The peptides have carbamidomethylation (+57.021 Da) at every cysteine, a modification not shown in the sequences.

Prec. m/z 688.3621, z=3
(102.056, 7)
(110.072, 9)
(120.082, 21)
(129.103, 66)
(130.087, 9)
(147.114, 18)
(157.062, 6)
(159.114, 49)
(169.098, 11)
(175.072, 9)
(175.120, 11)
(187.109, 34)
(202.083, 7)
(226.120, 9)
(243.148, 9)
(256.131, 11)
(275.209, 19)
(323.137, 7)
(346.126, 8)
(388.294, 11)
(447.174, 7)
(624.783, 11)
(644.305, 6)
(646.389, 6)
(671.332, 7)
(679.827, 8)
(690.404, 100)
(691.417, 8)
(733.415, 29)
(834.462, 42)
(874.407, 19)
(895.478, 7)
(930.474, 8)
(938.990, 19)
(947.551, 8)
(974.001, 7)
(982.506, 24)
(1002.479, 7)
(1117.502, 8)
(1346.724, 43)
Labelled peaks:
y1 +K: 147.114
y2 +K: 275.209
y3 +I: 388.294
y6 +SEE: 733.415
y7 +T: 834.462
y8 +L: 947.551
y12: 1346.724
y16^2+: 895.478
y17^2+ +S: 938.990
y18^2+ +S: 982.506
b2 +VS: 187.109
y1-H2O: 129.103
y1-NH3: 130.087
y17-NH3^2+: 930.474
y18-NH3^2+: 974.001
b2-H2O: 169.098
b3-H2O: 256.131
a2: 159.114
internal SS-H2O: 157.062
internal SS: 175.072
internal SN: 202.083
internal NK: 243.148
internal SEE: 346.126
internal TSEE: 447.174
Imm-E: 102.056
Candidate sequences:
1. VSSSNNKPTSNLTSEEIKK (secure, 99%)
Molecular formula: C85H147N25O34
Monoisotopic mass: 2062.0542 Da
Cleavages seen: 10 of 18
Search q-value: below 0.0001
Organism: Candida albicans
Observed mass: 2062.064 Da

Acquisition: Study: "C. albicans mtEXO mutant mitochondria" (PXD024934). Origin (species): Candida albicans. Isolated mitochondria; filter-aided sample preparation with trypsin digestion on 30 kDa spin filters; LC-MS/MS on an LTQ Orbitrap Elite. Experimental condition: material: isolated mitochondria; extract: FASP trypsin digest. Enzyme: trypsin. The peptide ions were fragmented by HCD; the mass spectrometer was LTQ Orbitrap Elite.